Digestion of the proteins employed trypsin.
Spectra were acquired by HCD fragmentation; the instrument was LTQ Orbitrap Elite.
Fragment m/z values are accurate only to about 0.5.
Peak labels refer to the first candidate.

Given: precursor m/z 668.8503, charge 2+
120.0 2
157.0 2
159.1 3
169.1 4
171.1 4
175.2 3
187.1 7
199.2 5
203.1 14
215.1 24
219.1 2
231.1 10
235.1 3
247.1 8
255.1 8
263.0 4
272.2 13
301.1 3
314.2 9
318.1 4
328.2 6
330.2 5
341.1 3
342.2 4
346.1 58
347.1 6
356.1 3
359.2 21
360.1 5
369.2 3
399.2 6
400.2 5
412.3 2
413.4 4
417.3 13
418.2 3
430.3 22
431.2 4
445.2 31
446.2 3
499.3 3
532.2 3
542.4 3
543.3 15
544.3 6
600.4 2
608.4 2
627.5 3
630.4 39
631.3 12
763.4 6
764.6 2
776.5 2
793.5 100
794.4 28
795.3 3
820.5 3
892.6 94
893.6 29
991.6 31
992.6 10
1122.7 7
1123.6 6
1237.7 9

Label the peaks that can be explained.
y1 175.2, a2 187.1, b2 215.1, y2-NH3 255.1, y2 272.2, a3 318.1, b3-H2O 328.2, y3-H2O 341.1, y3-NH3 342.2, b3 346.1, y3 359.2, y3 isotope 360.1, y4-H2O 412.3, a4 417.3, y4 430.3, y4 isotope 431.2, b4 445.2, b4 isotope 446.2, y5 543.3, b5 544.3, y6 630.4, y6 isotope 631.3, y7 793.5, b7 794.4, b7 isotope 795.3, y8 892.6, y8 isotope 893.6, y9 991.6, y9 isotope 992.6, y10 1122.7, y10 isotope 1123.6, y11 1237.7

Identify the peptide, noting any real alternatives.
  VDMVVYSLASPR (99%)

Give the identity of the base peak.
For m/z 793.5, the assignment is y7: the last 7 residues (YSLASPR), charge 1+.

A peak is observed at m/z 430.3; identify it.
Ion y4 is the peak at m/z 430.3: the last 4 residues (ASPR), charge 1+.